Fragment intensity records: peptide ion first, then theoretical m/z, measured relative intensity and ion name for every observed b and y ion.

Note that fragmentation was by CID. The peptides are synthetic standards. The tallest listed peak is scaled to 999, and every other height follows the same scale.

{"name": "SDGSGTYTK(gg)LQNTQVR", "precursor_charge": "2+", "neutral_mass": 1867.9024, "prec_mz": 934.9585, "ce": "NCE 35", "data": [
  {"mz": 274.1874, "intensity": 30, "ann": "y2"},
  {"mz": 347.1198, "intensity": 10, "ann": "b4"},
  {"mz": 402.2459, "intensity": 140, "ann": "y3"},
  {"mz": 503.2936, "intensity": 280, "ann": "y4"},
  {"mz": 505.1889, "intensity": 30, "ann": "b6"},
  {"mz": 506.2225, "intensity": 10, "ann": "b9 2+"},
  {"mz": 550.8122, "intensity": 10, "ann": "y8 2+"},
  {"mz": 601.3360, "intensity": 60, "ann": "y9 2+"},
  {"mz": 617.3365, "intensity": 649, "ann": "y5"},
  {"mz": 668.2522, "intensity": 50, "ann": "b7"},
  {"mz": 682.8677, "intensity": 90, "ann": "y10 2+"},
  {"mz": 683.8153, "intensity": 20, "ann": "b12 2+"},
  {"mz": 733.3915, "intensity": 170, "ann": "y11 2+"},
  {"mz": 734.3392, "intensity": 50, "ann": "b13 2+"},
  {"mz": 745.3951, "intensity": 849, "ann": "y6"},
  {"mz": 761.9023, "intensity": 200, "ann": "y12 2+"},
  {"mz": 769.2999, "intensity": 90, "ann": "b8"},
  {"mz": 798.3685, "intensity": 10, "ann": "b14 2+"},
  {"mz": 805.4183, "intensity": 130, "ann": "y13 2+"},
  {"mz": 833.9290, "intensity": 829, "ann": "y14 2+"},
  {"mz": 847.9026, "intensity": 10, "ann": "b15 2+"},
  {"mz": 858.4792, "intensity": 999, "ann": "y7"},
  {"mz": 891.4424, "intensity": 60, "ann": "y15 2+"},
  {"mz": 1011.4378, "intensity": 270, "ann": "b9"},
  {"mz": 1100.6171, "intensity": 490, "ann": "y8"},
  {"mz": 1124.5219, "intensity": 320, "ann": "b10"},
  {"mz": 1201.6648, "intensity": 649, "ann": "y9"},
  {"mz": 1252.5804, "intensity": 230, "ann": "b11"},
  {"mz": 1364.7280, "intensity": 350, "ann": "y10"},
  {"mz": 1366.6233, "intensity": 120, "ann": "b12"},
  {"mz": 1465.7758, "intensity": 30, "ann": "y11"},
  {"mz": 1467.6710, "intensity": 70, "ann": "b13"},
  {"mz": 1522.7972, "intensity": 30, "ann": "y12"},
  {"mz": 1595.7296, "intensity": 40, "ann": "b14"},
  {"mz": 1694.7980, "intensity": 140, "ann": "b15"}
]}

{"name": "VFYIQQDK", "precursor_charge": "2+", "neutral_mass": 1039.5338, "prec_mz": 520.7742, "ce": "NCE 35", "data": [
  {"mz": 247.1441, "intensity": 290, "ann": "b2"},
  {"mz": 262.1397, "intensity": 20, "ann": "y2"},
  {"mz": 390.1983, "intensity": 50, "ann": "y3"},
  {"mz": 397.7058, "intensity": 100, "ann": "y6 2+"},
  {"mz": 410.2074, "intensity": 140, "ann": "b3"},
  {"mz": 471.2400, "intensity": 80, "ann": "y7 2+"},
  {"mz": 631.3409, "intensity": 200, "ann": "y5"},
  {"mz": 651.3501, "intensity": 30, "ann": "b5"},
  {"mz": 779.4086, "intensity": 20, "ann": "b6"},
  {"mz": 794.4043, "intensity": 999, "ann": "y6"},
  {"mz": 894.4356, "intensity": 20, "ann": "b7"},
  {"mz": 941.4727, "intensity": 40, "ann": "y7"}
]}

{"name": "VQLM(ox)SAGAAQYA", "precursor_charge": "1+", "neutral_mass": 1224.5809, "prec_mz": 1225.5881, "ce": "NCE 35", "data": [
  {"mz": 452.2140, "intensity": 10, "ann": "y4"},
  {"mz": 580.2725, "intensity": 10, "ann": "y6"},
  {"mz": 646.3229, "intensity": 100, "ann": "b6"},
  {"mz": 738.3417, "intensity": 60, "ann": "y8"},
  {"mz": 774.3815, "intensity": 170, "ann": "b8"},
  {"mz": 845.4186, "intensity": 250, "ann": "b9"},
  {"mz": 885.3771, "intensity": 70, "ann": "y9"},
  {"mz": 973.4772, "intensity": 400, "ann": "b10"},
  {"mz": 998.4612, "intensity": 130, "ann": "y10"},
  {"mz": 1126.5198, "intensity": 20, "ann": "y11"},
  {"mz": 1136.5405, "intensity": 999, "ann": "b11"}
]}

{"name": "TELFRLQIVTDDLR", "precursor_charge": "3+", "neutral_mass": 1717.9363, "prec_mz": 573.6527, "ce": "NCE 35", "data": [
  {"mz": 231.0975, "intensity": 130, "ann": "b2"},
  {"mz": 288.2030, "intensity": 100, "ann": "y2"},
  {"mz": 344.1816, "intensity": 30, "ann": "b3"},
  {"mz": 359.6901, "intensity": 30, "ann": "y6 2+"},
  {"mz": 403.2299, "intensity": 20, "ann": "y3"},
  {"mz": 416.2322, "intensity": 20, "ann": "y7 2+"},
  {"mz": 444.7505, "intensity": 40, "ann": "b7 2+"},
  {"mz": 480.2614, "intensity": 10, "ann": "y8 2+"},
  {"mz": 491.2500, "intensity": 10, "ann": "b4"},
  {"mz": 501.2926, "intensity": 150, "ann": "b8 2+"},
  {"mz": 518.2569, "intensity": 60, "ann": "y4"},
  {"mz": 536.8035, "intensity": 80, "ann": "y9 2+"},
  {"mz": 550.8268, "intensity": 150, "ann": "b9 2+"},
  {"mz": 601.3506, "intensity": 50, "ann": "b10 2+"},
  {"mz": 614.8541, "intensity": 60, "ann": "y10 2+"},
  {"mz": 619.3046, "intensity": 190, "ann": "y5"},
  {"mz": 647.3511, "intensity": 40, "ann": "b5"},
  {"mz": 658.8641, "intensity": 20, "ann": "b11 2+"},
  {"mz": 688.3882, "intensity": 210, "ann": "y11 2+"},
  {"mz": 716.3776, "intensity": 90, "ann": "b12 2+"},
  {"mz": 718.3730, "intensity": 110, "ann": "y6"},
  {"mz": 744.9303, "intensity": 999, "ann": "y12 2+"},
  {"mz": 760.4352, "intensity": 20, "ann": "b6"},
  {"mz": 772.9196, "intensity": 20, "ann": "b13 2+"},
  {"mz": 809.4516, "intensity": 40, "ann": "y13 2+"},
  {"mz": 831.4570, "intensity": 80, "ann": "y7"},
  {"mz": 888.4938, "intensity": 40, "ann": "b7"},
  {"mz": 1001.5778, "intensity": 40, "ann": "b8"}
]}

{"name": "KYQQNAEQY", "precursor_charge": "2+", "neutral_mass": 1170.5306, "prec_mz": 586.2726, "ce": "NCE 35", "data": [
  {"mz": 182.0812, "intensity": 130, "ann": "y1"},
  {"mz": 292.1656, "intensity": 260, "ann": "b2"},
  {"mz": 310.1397, "intensity": 230, "ann": "y2"},
  {"mz": 331.6665, "intensity": 10, "ann": "b5 2+"},
  {"mz": 367.1850, "intensity": 60, "ann": "b6 2+"},
  {"mz": 420.2242, "intensity": 180, "ann": "b3"},
  {"mz": 431.7063, "intensity": 470, "ann": "b7 2+"},
  {"mz": 439.1823, "intensity": 80, "ann": "y3"},
  {"mz": 495.7356, "intensity": 999, "ann": "b8 2+"},
  {"mz": 510.2195, "intensity": 60, "ann": "y4"},
  {"mz": 548.2827, "intensity": 140, "ann": "b4"},
  {"mz": 624.2624, "intensity": 70, "ann": "y5"},
  {"mz": 662.3256, "intensity": 120, "ann": "b5"},
  {"mz": 733.3628, "intensity": 380, "ann": "b6"},
  {"mz": 752.3210, "intensity": 100, "ann": "y6"},
  {"mz": 862.4053, "intensity": 709, "ann": "b7"},
  {"mz": 880.3795, "intensity": 30, "ann": "y7"},
  {"mz": 990.4639, "intensity": 519, "ann": "b8"}
]}

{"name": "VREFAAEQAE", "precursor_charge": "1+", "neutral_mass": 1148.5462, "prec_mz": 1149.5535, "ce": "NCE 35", "data": [
  {"mz": 385.2194, "intensity": 50, "ann": "b3"},
  {"mz": 532.2878, "intensity": 50, "ann": "b4"},
  {"mz": 547.2358, "intensity": 20, "ann": "y5"},
  {"mz": 603.3250, "intensity": 100, "ann": "b5"},
  {"mz": 674.3621, "intensity": 190, "ann": "b6"},
  {"mz": 765.3414, "intensity": 10, "ann": "y7"},
  {"mz": 803.4046, "intensity": 999, "ann": "b7"},
  {"mz": 931.4632, "intensity": 320, "ann": "b8"},
  {"mz": 1002.5003, "intensity": 490, "ann": "b9"},
  {"mz": 1050.4851, "intensity": 60, "ann": "y9"}
]}

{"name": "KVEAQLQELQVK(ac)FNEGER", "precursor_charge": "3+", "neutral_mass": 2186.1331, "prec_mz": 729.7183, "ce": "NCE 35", "data": [
  {"mz": 228.1707, "intensity": 20, "ann": "b2"},
  {"mz": 245.6164, "intensity": 70, "ann": "y4 2+"},
  {"mz": 302.6379, "intensity": 40, "ann": "y5 2+"},
  {"mz": 304.1616, "intensity": 50, "ann": "y2"},
  {"mz": 357.2133, "intensity": 60, "ann": "b3"},
  {"mz": 361.1830, "intensity": 160, "ann": "y3"},
  {"mz": 376.1721, "intensity": 40, "ann": "y6 2+"},
  {"mz": 399.2294, "intensity": 10, "ann": "b7 2+"},
  {"mz": 428.2504, "intensity": 80, "ann": "b4"},
  {"mz": 461.2249, "intensity": 130, "ann": "y7 2+"},
  {"mz": 463.7507, "intensity": 110, "ann": "b8 2+"},
  {"mz": 490.2256, "intensity": 170, "ann": "y4"},
  {"mz": 510.7591, "intensity": 330, "ann": "y8 2+"},
  {"mz": 520.2928, "intensity": 160, "ann": "b9 2+"},
  {"mz": 556.3090, "intensity": 180, "ann": "b5"},
  {"mz": 574.7884, "intensity": 90, "ann": "y9 2+"},
  {"mz": 584.3220, "intensity": 380, "ann": "b10 2+"},
  {"mz": 604.2686, "intensity": 629, "ann": "y5"},
  {"mz": 631.3304, "intensity": 130, "ann": "y10 2+"},
  {"mz": 633.8563, "intensity": 629, "ann": "b11 2+"},
  {"mz": 669.3930, "intensity": 190, "ann": "b6"},
  {"mz": 695.8517, "intensity": 90, "ann": "y11 2+"},
  {"mz": 718.9090, "intensity": 879, "ann": "b12 2+"},
  {"mz": 751.3369, "intensity": 999, "ann": "y6"},
  {"mz": 759.8810, "intensity": 70, "ann": "y12 2+"},
  {"mz": 792.4432, "intensity": 390, "ann": "b13 2+"},
  {"mz": 797.4516, "intensity": 130, "ann": "b7"},
  {"mz": 816.4230, "intensity": 70, "ann": "y13 2+"},
  {"mz": 849.4647, "intensity": 110, "ann": "b14 2+"},
  {"mz": 880.4523, "intensity": 40, "ann": "y14 2+"},
  {"mz": 913.9860, "intensity": 240, "ann": "b15 2+"},
  {"mz": 915.9709, "intensity": 100, "ann": "y15 2+"},
  {"mz": 921.4424, "intensity": 739, "ann": "y7"},
  {"mz": 926.4942, "intensity": 210, "ann": "b8"},
  {"mz": 942.4967, "intensity": 260, "ann": "b16 2+"},
  {"mz": 980.4922, "intensity": 80, "ann": "y16 2+"},
  {"mz": 1007.0180, "intensity": 509, "ann": "b17 2+"},
  {"mz": 1020.5109, "intensity": 390, "ann": "y8"},
  {"mz": 1030.0264, "intensity": 80, "ann": "y17 2+"},
  {"mz": 1039.5782, "intensity": 190, "ann": "b9"},
  {"mz": 1148.5695, "intensity": 150, "ann": "y9"},
  {"mz": 1167.6368, "intensity": 140, "ann": "b10"},
  {"mz": 1261.6536, "intensity": 20, "ann": "y10"},
  {"mz": 1266.7052, "intensity": 120, "ann": "b11"},
  {"mz": 1436.8108, "intensity": 10, "ann": "b12"}
]}

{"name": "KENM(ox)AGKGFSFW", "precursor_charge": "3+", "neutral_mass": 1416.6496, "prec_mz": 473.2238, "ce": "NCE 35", "data": [
  {"mz": 205.0972, "intensity": 120, "ann": "y1"},
  {"mz": 490.2369, "intensity": 20, "ann": "b9 2+"},
  {"mz": 533.7529, "intensity": 20, "ann": "b10 2+"},
  {"mz": 590.2603, "intensity": 20, "ann": "b5"},
  {"mz": 607.2872, "intensity": 999, "ann": "b11 2+"}
]}

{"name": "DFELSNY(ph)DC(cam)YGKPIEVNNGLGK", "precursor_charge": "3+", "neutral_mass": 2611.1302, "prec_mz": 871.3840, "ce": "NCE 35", "data": [
  {"mz": 263.1026, "intensity": 90, "ann": "b2"},
  {"mz": 374.2398, "intensity": 50, "ann": "y4"},
  {"mz": 392.1452, "intensity": 280, "ann": "b3"},
  {"mz": 472.2640, "intensity": 10, "ann": "y9 2+"},
  {"mz": 488.2827, "intensity": 10, "ann": "y5"},
  {"mz": 505.2293, "intensity": 140, "ann": "b4"},
  {"mz": 520.7904, "intensity": 300, "ann": "y10 2+"},
  {"mz": 584.8379, "intensity": 90, "ann": "y11 2+"},
  {"mz": 592.2613, "intensity": 70, "ann": "b5"},
  {"mz": 602.3256, "intensity": 90, "ann": "y6"},
  {"mz": 613.3486, "intensity": 180, "ann": "y12 2+"},
  {"mz": 694.8802, "intensity": 100, "ann": "y13 2+"},
  {"mz": 701.3940, "intensity": 110, "ann": "y7"},
  {"mz": 706.3043, "intensity": 40, "ann": "b6"},
  {"mz": 774.8956, "intensity": 120, "ann": "y14 2+"},
  {"mz": 786.7892, "intensity": 40, "ann": "b12 2+"},
  {"mz": 830.4366, "intensity": 200, "ann": "y8"},
  {"mz": 832.4091, "intensity": 350, "ann": "y15 2+"},
  {"mz": 835.3157, "intensity": 60, "ann": "b13 2+"},
  {"mz": 891.8577, "intensity": 10, "ann": "b14 2+"},
  {"mz": 943.5208, "intensity": 30, "ann": "y9"},
  {"mz": 949.3339, "intensity": 50, "ann": "b7"},
  {"mz": 953.9239, "intensity": 260, "ann": "y16 2+"},
  {"mz": 956.3790, "intensity": 30, "ann": "b15 2+"},
  {"mz": 1005.9132, "intensity": 50, "ann": "b16 2+"},
  {"mz": 1010.9454, "intensity": 549, "ann": "y17 2+"},
  {"mz": 1040.5735, "intensity": 320, "ann": "y10"},
  {"mz": 1054.4613, "intensity": 779, "ann": "y18 2+"},
  {"mz": 1062.9347, "intensity": 20, "ann": "b17 2+"},
  {"mz": 1064.3608, "intensity": 30, "ann": "b8"},
  {"mz": 1111.0034, "intensity": 999, "ann": "y19 2+"},
  {"mz": 1148.4668, "intensity": 20, "ann": "b19 2+"},
  {"mz": 1168.6685, "intensity": 20, "ann": "y11"},
  {"mz": 1175.5247, "intensity": 180, "ann": "y20 2+"},
  {"mz": 1205.0089, "intensity": 10, "ann": "b20 2+"},
  {"mz": 1224.3915, "intensity": 40, "ann": "b9"},
  {"mz": 1225.6899, "intensity": 10, "ann": "y12"},
  {"mz": 1233.5197, "intensity": 20, "ann": "b21 2+"},
  {"mz": 1387.4548, "intensity": 30, "ann": "b10"},
  {"mz": 1388.7533, "intensity": 50, "ann": "y13"},
  {"mz": 1444.4763, "intensity": 20, "ann": "b11"},
  {"mz": 1572.5713, "intensity": 50, "ann": "b12"}
]}

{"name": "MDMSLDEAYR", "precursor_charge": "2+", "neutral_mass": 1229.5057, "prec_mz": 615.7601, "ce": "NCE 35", "data": [
  {"mz": 175.1190, "intensity": 20, "ann": "y1"},
  {"mz": 247.0747, "intensity": 270, "ann": "b2"},
  {"mz": 338.1823, "intensity": 240, "ann": "y2"},
  {"mz": 378.1152, "intensity": 230, "ann": "b3"},
  {"mz": 383.6901, "intensity": 10, "ann": "y6 2+"},
  {"mz": 409.2194, "intensity": 210, "ann": "y3"},
  {"mz": 427.2061, "intensity": 10, "ann": "y7 2+"},
  {"mz": 465.1472, "intensity": 150, "ann": "b4"},
  {"mz": 492.7264, "intensity": 350, "ann": "y8 2+"},
  {"mz": 538.2620, "intensity": 220, "ann": "y4"},
  {"mz": 550.2399, "intensity": 80, "ann": "y9 2+"},
  {"mz": 578.2313, "intensity": 290, "ann": "b5"},
  {"mz": 653.2889, "intensity": 999, "ann": "y5"},
  {"mz": 693.2582, "intensity": 140, "ann": "b6"},
  {"mz": 766.3730, "intensity": 559, "ann": "y6"},
  {"mz": 822.3008, "intensity": 110, "ann": "b7"},
  {"mz": 853.4050, "intensity": 859, "ann": "y7"},
  {"mz": 893.3380, "intensity": 130, "ann": "b8"},
  {"mz": 984.4455, "intensity": 579, "ann": "y8"},
  {"mz": 1056.4012, "intensity": 100, "ann": "b9"},
  {"mz": 1099.4724, "intensity": 240, "ann": "y9"}
]}

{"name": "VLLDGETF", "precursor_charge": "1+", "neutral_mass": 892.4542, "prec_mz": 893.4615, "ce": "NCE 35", "data": [
  {"mz": 267.1339, "intensity": 50, "ann": "y2"},
  {"mz": 326.2438, "intensity": 30, "ann": "b3"},
  {"mz": 396.1765, "intensity": 20, "ann": "y3"},
  {"mz": 441.2708, "intensity": 320, "ann": "b4"},
  {"mz": 453.1980, "intensity": 70, "ann": "y4"},
  {"mz": 498.2922, "intensity": 170, "ann": "b5"},
  {"mz": 568.2249, "intensity": 200, "ann": "y5"},
  {"mz": 627.3348, "intensity": 989, "ann": "b6"},
  {"mz": 681.3090, "intensity": 749, "ann": "y6"},
  {"mz": 728.3825, "intensity": 999, "ann": "b7"},
  {"mz": 794.3931, "intensity": 40, "ann": "y7"}
]}

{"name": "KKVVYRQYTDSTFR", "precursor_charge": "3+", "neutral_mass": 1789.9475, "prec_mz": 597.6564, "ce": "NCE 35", "data": [
  {"mz": 257.1972, "intensity": 20, "ann": "b2"},
  {"mz": 356.2656, "intensity": 10, "ann": "b3"},
  {"mz": 510.2671, "intensity": 130, "ann": "y4"},
  {"mz": 533.3138, "intensity": 20, "ann": "b8 2+"},
  {"mz": 625.2940, "intensity": 20, "ann": "y5"},
  {"mz": 641.3511, "intensity": 50, "ann": "b10 2+"},
  {"mz": 668.8177, "intensity": 50, "ann": "y10 2+"},
  {"mz": 718.3519, "intensity": 280, "ann": "y11 2+"},
  {"mz": 726.3417, "intensity": 30, "ann": "y6"},
  {"mz": 767.8860, "intensity": 999, "ann": "y12 2+"},
  {"mz": 808.9252, "intensity": 20, "ann": "b13 2+"},
  {"mz": 831.9335, "intensity": 899, "ann": "y13 2+"}
]}